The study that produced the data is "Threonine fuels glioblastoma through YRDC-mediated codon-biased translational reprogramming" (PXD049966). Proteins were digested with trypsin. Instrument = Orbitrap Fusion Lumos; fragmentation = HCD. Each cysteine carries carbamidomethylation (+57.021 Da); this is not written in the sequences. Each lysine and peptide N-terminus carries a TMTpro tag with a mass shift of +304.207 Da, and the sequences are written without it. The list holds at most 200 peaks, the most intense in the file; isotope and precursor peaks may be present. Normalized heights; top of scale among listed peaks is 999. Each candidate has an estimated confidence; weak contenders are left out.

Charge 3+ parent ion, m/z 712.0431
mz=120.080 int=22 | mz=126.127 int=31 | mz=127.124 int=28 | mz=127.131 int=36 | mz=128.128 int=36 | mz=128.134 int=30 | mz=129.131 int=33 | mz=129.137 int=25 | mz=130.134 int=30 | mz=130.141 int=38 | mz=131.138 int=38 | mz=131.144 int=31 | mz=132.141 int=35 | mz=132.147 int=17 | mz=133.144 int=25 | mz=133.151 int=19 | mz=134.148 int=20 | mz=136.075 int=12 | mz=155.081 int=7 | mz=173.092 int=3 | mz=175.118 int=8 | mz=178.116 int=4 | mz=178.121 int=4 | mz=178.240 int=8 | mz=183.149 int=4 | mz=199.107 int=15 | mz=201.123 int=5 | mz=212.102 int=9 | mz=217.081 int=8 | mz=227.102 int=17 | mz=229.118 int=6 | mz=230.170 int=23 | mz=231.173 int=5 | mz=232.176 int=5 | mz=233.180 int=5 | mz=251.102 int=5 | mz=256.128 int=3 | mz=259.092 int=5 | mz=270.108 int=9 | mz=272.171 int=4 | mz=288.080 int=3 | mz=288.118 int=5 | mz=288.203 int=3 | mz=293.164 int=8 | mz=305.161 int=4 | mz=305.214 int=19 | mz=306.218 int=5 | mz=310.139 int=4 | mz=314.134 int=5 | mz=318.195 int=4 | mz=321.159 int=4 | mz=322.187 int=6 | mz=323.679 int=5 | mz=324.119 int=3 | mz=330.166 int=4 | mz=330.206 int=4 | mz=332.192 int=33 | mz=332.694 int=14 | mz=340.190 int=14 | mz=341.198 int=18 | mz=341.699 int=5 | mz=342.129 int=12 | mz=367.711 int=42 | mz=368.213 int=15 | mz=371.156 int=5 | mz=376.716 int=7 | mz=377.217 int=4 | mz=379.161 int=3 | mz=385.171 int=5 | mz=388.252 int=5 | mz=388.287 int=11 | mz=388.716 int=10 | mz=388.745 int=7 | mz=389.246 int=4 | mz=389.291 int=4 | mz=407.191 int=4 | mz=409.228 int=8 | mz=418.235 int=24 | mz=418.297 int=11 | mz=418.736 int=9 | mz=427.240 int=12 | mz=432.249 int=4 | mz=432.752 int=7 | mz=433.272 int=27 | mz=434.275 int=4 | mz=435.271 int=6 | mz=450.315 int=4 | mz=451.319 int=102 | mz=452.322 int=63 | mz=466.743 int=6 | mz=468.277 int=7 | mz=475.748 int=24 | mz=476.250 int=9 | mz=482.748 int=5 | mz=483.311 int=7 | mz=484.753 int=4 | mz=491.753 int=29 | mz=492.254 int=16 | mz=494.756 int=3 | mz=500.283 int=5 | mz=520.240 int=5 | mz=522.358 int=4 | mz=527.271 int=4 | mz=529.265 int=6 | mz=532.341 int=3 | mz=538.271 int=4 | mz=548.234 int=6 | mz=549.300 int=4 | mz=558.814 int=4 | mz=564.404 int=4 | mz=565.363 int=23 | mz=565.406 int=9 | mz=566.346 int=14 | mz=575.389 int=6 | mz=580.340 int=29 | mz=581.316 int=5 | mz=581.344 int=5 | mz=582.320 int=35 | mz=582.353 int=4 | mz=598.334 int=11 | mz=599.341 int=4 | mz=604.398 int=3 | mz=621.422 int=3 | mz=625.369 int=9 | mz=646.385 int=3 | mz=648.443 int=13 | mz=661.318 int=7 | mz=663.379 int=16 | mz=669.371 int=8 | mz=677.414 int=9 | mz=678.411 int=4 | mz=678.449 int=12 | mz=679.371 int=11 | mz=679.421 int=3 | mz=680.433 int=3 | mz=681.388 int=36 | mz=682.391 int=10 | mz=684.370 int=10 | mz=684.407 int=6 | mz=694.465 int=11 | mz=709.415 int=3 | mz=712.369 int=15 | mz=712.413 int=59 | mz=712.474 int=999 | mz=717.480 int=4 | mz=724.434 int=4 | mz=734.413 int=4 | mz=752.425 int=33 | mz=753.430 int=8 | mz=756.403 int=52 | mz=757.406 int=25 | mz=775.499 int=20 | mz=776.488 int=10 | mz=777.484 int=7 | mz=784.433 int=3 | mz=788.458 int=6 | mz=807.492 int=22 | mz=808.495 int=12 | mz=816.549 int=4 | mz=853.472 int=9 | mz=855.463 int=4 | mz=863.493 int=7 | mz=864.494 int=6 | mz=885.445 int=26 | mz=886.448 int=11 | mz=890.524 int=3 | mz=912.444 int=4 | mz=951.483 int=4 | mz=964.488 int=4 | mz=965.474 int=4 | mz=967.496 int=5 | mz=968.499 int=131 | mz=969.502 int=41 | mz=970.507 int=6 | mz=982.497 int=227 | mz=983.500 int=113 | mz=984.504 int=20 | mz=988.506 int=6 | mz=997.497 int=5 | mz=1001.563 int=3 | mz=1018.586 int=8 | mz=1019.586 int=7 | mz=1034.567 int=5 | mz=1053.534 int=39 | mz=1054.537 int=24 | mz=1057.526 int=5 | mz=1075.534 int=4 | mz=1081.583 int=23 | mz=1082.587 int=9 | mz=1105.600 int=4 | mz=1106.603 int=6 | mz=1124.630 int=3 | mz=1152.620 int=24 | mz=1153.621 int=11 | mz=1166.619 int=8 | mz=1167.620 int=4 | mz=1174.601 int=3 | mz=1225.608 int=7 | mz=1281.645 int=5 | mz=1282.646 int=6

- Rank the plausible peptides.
  QFTATDLAPESAYIFR
Conf.: 0.99

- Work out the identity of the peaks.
  120.080 (Imm-F), 126.127 (tag reporter), 127.124 (tag reporter), 127.131 (tag reporter), 128.128 (tag reporter), 128.134 (tag reporter), 129.131 (tag reporter), 129.137 (tag reporter), 130.134 (tag reporter), 130.141 (tag reporter), 131.138 (tag reporter), 131.144 (tag reporter), 132.141 (tag reporter), 132.147 (tag reporter), 133.144 (tag reporter), 133.151 (tag reporter), 134.148 (tag reporter), 136.075 (Imm-Y), 155.081 (internal TA-H2O), 173.092 (internal TA), 175.118 (y1), 199.107 (internal PE-CO), 201.123 (internal DL-CO), 217.081 (internal TD), 227.102 (internal PE), 229.118 (internal DL), 270.108 (internal ATD-H2O), 288.118 (internal ATD), 305.161 (y2-NH3), 305.214 (whole tag), 306.218 (whole tag M+1), 314.134 (internal PES), 322.187 (y2), 330.166 (internal TDL), 385.171 (internal APES), 433.272 (b1), 434.275 (b1 M+1), 435.271 (y3), 482.748 (y8-H2O++), 491.753 (y8++), 492.254 (y8++ M+1), 527.271 (y9++), 548.234 (internal PESAY), 580.340 (b2), 581.344 (b2 M+1), 598.334 (y4), 599.341 (y4 M+1), 661.318 (internal PESAYI), 663.379 (b3-H2O), 669.371 (y5), 681.388 (b3), 682.391 (b3 M+1), 724.434 (a4), 734.413 (b4-H2O), 752.425 (b4), 753.430 (b4 M+1), 756.403 (y6), 757.406 (y6 M+1), 853.472 (b5), 885.445 (y7), 886.448 (y7 M+1), 964.488 (y8-H2O), 965.474 (y8-NH3), 968.499 (b6), 969.502 (b6 M+1), 970.507 (b6 M+2), 982.497 (y8), 983.500 (y8 M+1), 984.504 (y8 M+2), 1053.534 (y9), 1054.537 (y9 M+1), 1081.583 (b7), 1082.587 (b7 M+1), 1124.630 (a8), 1152.620 (b8), 1153.621 (b8 M+1), 1166.619 (y10), 1167.620 (y10 M+1), 1281.645 (y11), 1282.646 (y11 M+1)

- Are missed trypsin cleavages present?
  None present.